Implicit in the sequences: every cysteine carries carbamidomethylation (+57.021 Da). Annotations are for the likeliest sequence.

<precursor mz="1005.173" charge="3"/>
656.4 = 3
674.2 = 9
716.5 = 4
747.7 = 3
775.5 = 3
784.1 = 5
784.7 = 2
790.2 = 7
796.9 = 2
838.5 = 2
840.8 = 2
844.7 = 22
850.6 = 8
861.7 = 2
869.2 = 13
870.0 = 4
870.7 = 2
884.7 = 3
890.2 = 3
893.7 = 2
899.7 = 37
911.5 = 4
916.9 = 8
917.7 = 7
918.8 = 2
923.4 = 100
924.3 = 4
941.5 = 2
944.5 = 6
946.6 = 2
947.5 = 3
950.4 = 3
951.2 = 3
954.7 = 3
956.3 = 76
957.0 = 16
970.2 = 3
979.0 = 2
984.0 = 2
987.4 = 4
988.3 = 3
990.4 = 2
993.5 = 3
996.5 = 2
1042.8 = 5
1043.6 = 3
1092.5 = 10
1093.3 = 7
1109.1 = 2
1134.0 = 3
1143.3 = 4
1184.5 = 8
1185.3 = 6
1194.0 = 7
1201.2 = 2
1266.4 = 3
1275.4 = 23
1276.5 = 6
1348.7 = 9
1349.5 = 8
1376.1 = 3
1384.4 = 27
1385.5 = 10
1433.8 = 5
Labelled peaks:
* 674.2 = b(13)(2+)
* 716.5 = b(7)
* 869.2 = b(16)(2+)
* 899.7 = b(24)(3+)
* 923.4 = b(25)(3+)
* 944.5 = b(9)
* 956.3 = b(26)(3+)
* 1092.5 = y(9)
* 1093.3 = y(9)+i
* 1275.4 = b(23)(2+)
* 1348.7 = b(24)(2+)
* 1384.4 = b(25)(2+)
Sequences that fit:
1) KRDTSAGIDTTSIFSR[Deamidated]PSYVTTYFAVE, low
2) KRDTSAGIDTTSIFSRPSYVTTYFAVE as its M+1 isotope, very low
Observed mass: 3012.497 Da

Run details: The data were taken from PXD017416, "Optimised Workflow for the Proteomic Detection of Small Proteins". Source organism: Bacillus subtilis subsp. subtilis str. 168. Sample details: strain: 168 trp+; material: cells (intracellular proteins); extract: Lys-C digest; method: LTQ Orbitrap Elite, CID. The technique used to fragment the peptides was CID. Expect fragment mass errors of up to 0.5 m/z.